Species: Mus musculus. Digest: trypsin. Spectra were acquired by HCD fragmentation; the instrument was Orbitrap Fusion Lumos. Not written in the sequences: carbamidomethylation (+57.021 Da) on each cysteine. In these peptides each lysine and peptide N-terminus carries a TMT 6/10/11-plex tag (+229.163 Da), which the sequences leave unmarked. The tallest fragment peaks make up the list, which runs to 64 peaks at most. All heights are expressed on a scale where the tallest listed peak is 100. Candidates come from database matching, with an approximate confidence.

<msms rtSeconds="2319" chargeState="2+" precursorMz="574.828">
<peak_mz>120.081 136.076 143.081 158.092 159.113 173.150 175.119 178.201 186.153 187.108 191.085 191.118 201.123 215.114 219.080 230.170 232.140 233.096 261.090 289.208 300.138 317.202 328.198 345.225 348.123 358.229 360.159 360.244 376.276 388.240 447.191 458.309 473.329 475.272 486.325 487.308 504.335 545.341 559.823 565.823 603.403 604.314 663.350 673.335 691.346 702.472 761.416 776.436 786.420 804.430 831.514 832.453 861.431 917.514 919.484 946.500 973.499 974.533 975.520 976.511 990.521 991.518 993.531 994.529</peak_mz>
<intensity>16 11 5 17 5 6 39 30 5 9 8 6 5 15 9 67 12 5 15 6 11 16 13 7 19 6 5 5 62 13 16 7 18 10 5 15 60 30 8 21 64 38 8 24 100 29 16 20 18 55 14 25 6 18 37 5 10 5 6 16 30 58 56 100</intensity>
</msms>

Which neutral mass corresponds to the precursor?
Multiplying (m/z − 1.00728) by 2 gives a neutral mass of 1147.641 Da.

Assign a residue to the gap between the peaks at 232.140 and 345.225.
Delta = 113.085; match: leucine or isoleucine (L/I) (residue mass 113.084).

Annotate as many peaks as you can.
158.092 → y(1)-NH3
175.119 → y(1)
215.114 → y(2)-NH3
230.170 → tag ion
232.140 → y(2)
289.208 → a(1)
317.202 → b(1)
328.198 → y(3)-NH3
345.225 → y(3)
360.244 → a(2)
388.240 → b(2)
458.309 → y(4)
475.272 → b(3)
545.341 → y(5)
565.823 → precursor-H2O²⁺
604.314 → b(4)
663.350 → a(5)
673.335 → b(5)-H2O
691.346 → b(5)
761.416 → y(7)
776.436 → a(6)
786.420 → b(6)-H2O
804.430 → b(6)
832.453 → y(8)
917.514 → b(7)
974.533 → b(8)

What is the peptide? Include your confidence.
SASESILGR - 99%

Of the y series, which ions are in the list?
y1, y2, y3, y4, y5, y7 and y8.

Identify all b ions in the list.
b1, b2, b3, b4, b5, b6, b7 and b8.

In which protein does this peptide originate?
Protein mono-ADP-ribosyltransferase PARP9 (Parp9, Q8CAS9), residues 292 to 300.

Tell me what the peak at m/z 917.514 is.
m/z 917.514: b(7), the first 7 residues (SASESIL), charge 1+.